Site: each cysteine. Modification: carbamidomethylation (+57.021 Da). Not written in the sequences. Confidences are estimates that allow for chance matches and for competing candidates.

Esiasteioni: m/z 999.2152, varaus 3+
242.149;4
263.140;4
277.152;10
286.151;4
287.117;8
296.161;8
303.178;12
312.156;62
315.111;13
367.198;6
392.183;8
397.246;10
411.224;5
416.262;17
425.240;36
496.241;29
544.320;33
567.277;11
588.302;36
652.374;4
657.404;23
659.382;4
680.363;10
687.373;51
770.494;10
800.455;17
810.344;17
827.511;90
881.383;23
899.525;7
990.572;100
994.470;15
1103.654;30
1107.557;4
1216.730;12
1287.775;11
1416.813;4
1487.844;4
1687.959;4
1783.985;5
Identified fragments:
303.178 y2 +QR
416.262 y3 +L
544.320 y4 +Q
657.404 y5 +L
770.494 y6 +I
827.511 y7 +G
990.572 y8 +Y
1103.654 y9 +L
1216.730 y10 +L
1287.775 y11 +A
1416.813 y12 +E
1487.844 y13 +A
800.455 b7
899.525 b8 +V
286.151 y2-NH3
242.149 int LQ
263.140 int YV
277.152 int IY
296.161 int PPT
312.156 int PVD
315.111 int PGC
367.198 int PPTA
392.183 int DIY
411.224 int VPVD
425.240 int PVDI
496.241 int PPTAE
567.277 int PPTAEA
588.302 int PVDIY
687.373 int PVDIYV
Leading candidate: IVPVDIYVPGCPPTAEALLYGILQLQR (confidence 0.98)
Formula: C139H223N33O38S | Error: -0.5 ppm | Protein: NADH dehydrogenase [ubiquinone] iron-sulfur protein 7, mitochondrial (Ndufs7, Q9DC70) | Organism: Mus musculus | Measured neutral mass: 2994.624 Da | Residues whose order the peaks leave open: I1-Y7, P9-T14, Q26-R27

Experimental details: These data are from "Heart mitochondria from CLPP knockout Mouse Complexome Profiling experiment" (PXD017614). Biological source: Mus musculus. Sample details: material: heart mitochondria; extract: digitonin, BN-PAGE gel slices. The peptides result from digestion with trypsin. For these measurements the instrument was Q Exactive. Charge deconvolution was applied to those fragments whose charge was readable.